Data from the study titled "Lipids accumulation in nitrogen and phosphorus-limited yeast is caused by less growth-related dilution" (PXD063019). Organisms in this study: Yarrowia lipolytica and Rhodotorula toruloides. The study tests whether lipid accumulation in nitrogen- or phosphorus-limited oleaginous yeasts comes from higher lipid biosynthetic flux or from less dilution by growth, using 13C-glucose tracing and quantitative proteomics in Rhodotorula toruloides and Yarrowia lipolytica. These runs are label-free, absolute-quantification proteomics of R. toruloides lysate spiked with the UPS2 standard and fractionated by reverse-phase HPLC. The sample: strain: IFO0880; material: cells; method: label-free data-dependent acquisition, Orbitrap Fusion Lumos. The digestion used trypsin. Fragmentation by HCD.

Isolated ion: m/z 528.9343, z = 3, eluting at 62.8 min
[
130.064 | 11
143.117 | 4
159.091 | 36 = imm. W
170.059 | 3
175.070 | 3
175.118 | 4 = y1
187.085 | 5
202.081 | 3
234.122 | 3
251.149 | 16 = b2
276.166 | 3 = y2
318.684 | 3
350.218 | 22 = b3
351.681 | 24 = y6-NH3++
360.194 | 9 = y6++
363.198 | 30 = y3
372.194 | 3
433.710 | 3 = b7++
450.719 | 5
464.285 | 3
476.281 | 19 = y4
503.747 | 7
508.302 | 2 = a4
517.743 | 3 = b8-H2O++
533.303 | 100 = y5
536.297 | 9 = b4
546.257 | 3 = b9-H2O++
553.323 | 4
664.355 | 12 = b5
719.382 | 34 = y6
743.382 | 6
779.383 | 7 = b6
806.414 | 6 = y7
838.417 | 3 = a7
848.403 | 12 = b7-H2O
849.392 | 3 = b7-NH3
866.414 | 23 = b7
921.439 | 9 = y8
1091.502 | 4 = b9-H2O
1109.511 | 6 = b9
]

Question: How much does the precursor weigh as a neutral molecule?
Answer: It is 1583.781 Da, since (m/z − 1.00728) × 3 gives that value.

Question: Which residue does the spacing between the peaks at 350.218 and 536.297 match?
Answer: The gap equals 186.079 and corresponds to tryptophan (W), which has a residue mass of 186.079.

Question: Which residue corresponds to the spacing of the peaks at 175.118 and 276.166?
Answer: That is a gap of 101.048, so it matches threonine (T) (residue mass 101.048).

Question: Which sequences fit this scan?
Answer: LHVWQN[Deamidated]SWGLSTR
Reliability: very strong

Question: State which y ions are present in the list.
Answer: y1, y2, y3, y4, y5, y6, y7 and y8.

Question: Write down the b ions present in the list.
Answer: b2, b3, b4, b5, b6, b7 and b9.

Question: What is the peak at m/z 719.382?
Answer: The ion y6 gives the peak at m/z 719.382; it corresponds to the last 6 residues (WGLSTR), charge 1+.